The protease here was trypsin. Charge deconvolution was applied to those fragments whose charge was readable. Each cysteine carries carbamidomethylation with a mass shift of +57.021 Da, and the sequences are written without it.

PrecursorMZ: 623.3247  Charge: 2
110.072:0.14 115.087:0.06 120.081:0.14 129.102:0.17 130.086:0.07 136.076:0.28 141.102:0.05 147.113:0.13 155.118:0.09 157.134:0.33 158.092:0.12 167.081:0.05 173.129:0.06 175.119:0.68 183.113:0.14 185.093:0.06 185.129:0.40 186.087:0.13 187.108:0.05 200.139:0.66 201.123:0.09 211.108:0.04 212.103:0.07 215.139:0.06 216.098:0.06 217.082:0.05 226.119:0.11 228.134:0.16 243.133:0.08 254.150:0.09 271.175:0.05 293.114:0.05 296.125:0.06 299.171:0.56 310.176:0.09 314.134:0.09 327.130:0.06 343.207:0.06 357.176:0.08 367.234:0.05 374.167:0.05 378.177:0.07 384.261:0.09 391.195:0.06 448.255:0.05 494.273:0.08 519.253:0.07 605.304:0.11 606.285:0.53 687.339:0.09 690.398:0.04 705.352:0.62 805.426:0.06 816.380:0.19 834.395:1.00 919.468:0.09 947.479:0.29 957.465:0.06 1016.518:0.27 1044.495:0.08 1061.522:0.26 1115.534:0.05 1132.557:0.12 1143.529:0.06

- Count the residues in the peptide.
  It contains 11 residues.

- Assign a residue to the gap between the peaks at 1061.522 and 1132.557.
  A residue mass of 71.037, that of alanine (A), matches the observed gap of 71.035.

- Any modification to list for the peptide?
  The answer is no.

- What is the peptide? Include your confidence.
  {"LANIEVSQTDR": "99%"}

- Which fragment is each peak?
  a(2) 157.134, y(1)-NH3 158.092, y(1) 175.119, b(2) 185.129, AN internal 186.087, VS internal 187.108, NI-CO internal 200.139, IE-CO internal 215.139, SQ internal 216.098, TD internal 217.082, NI internal 228.134, IE internal 243.133, a(3) 271.175, b(3) 299.171, NIE internal 357.176, y(3)-NH3 374.167, y(3) 391.195, y(4) 519.253, y(5) 606.285, y(6)-H2O 687.339, y(6) 705.352, y(7)-H2O 816.380, y(7) 834.395, y(8) 947.479, y(9)-NH3 1044.495, y(9) 1061.522, y(10)-NH3 1115.534, y(10) 1132.557

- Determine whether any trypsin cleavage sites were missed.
  No site was missed.

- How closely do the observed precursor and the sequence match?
  Expected m/z 623.3253; deviation -1.0 ppm.